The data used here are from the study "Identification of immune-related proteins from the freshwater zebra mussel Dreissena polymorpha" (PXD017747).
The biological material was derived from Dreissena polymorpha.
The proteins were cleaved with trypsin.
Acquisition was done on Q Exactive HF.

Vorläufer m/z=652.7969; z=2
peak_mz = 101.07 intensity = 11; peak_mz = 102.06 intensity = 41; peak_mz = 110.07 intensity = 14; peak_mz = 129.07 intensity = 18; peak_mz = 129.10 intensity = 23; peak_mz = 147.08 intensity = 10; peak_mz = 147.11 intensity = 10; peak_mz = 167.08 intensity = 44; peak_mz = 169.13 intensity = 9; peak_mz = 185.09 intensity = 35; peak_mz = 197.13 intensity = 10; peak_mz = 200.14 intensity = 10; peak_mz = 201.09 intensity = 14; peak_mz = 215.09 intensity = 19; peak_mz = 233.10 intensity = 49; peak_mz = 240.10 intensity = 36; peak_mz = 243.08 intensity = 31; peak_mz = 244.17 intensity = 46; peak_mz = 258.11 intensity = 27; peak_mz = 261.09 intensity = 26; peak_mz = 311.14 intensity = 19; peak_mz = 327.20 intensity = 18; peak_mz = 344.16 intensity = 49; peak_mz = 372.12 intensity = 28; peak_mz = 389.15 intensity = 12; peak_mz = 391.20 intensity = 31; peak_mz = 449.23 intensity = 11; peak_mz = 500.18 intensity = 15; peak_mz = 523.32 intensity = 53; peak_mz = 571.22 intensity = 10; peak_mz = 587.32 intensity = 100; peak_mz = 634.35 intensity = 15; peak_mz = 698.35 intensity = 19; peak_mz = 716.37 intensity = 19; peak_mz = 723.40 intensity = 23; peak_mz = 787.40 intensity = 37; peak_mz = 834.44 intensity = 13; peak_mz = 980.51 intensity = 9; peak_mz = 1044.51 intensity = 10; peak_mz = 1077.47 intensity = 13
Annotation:
- immonium Q, 101.07
- a1, 102.06
- y1-H2O, 129.10
- y1, 147.11
- internal PV-CO, 169.13
- internal PV, 197.13
- internal AE, 201.09
- a2, 233.10
- internal EQ-H2O, 240.10
- b2-H2O, 243.08
- y2, 244.17
- internal EQ, 258.11
- b2, 261.09
- y3-CH4SO, 327.20
- internal PVM(ox), 344.16
- b3-H2O, 372.12
- internal MEQ, 389.15
- y3, 391.20
- y8-H2O++, 449.23
- b4-H2O, 500.18
- y5-CH4SO, 523.32
- b5-H2O, 571.22
- y5, 587.32
- y6-H2O, 698.35
- y6, 716.37
- y7-CH4SO, 723.40
- y7, 787.40
- y9-CH4SO, 980.51
- y9, 1044.51
Suggested sequence: EMEQAEPVM(ox)PK [0.99]
Mods: oxidation on M9
Molecular formula: C54H89N13O20S2
Monoisotopic mass: 1303.5788 Da
Precursor mass error: +0.3 ppm
Backbone bonds with an ion: 7 of 10
Organism: Dreissena polymorpha
Observed mass: 1303.579 Da